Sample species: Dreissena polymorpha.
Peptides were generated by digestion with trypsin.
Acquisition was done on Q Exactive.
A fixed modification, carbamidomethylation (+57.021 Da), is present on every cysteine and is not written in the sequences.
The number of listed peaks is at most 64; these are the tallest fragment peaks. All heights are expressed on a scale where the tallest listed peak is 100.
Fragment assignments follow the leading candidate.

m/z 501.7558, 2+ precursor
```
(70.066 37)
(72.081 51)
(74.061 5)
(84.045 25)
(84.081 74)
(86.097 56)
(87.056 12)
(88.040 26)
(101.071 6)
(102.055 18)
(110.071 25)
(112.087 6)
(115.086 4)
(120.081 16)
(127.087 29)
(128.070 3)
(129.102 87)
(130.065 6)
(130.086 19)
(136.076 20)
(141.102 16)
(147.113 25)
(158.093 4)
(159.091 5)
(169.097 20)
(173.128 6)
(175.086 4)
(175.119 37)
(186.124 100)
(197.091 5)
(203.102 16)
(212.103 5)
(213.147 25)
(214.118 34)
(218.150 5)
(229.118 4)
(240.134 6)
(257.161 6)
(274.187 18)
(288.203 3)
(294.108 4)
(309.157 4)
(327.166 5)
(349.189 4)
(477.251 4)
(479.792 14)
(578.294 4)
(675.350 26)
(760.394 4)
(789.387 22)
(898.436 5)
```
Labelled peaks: a2 (186.12) | y1-H2O (129.10) | imm. K-NH3 (84.08) | imm. V (72.08) | imm. P (70.07) | b2 (214.12) | y6 (675.35) | y1 (147.11) | imm. Q-NH3 (84.05) | y7 (789.39) | y1-NH3 (130.09) | a1 (87.06) | imm. Q (101.07) | y2 (218.15) | imm. T (74.06) | b2-NH3 (197.09) | internal-PTQ (327.17) | y3 (349.19) | internal-PTQ-H2O (309.16) | y4 (477.25) | y5 (578.29)
Best hit: NVNPTQMAK
How sure: confident
Modified residues: none; Molecular formula: C41H71N13O14S; Precursor error: +0.6 ppm; Share of listed intensity explained: 57%; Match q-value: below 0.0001; From protein: Signal recognition particle 54 kDa protein (DPMN_087353, A0A9D4QW16); Observed mass: 1001.497 Da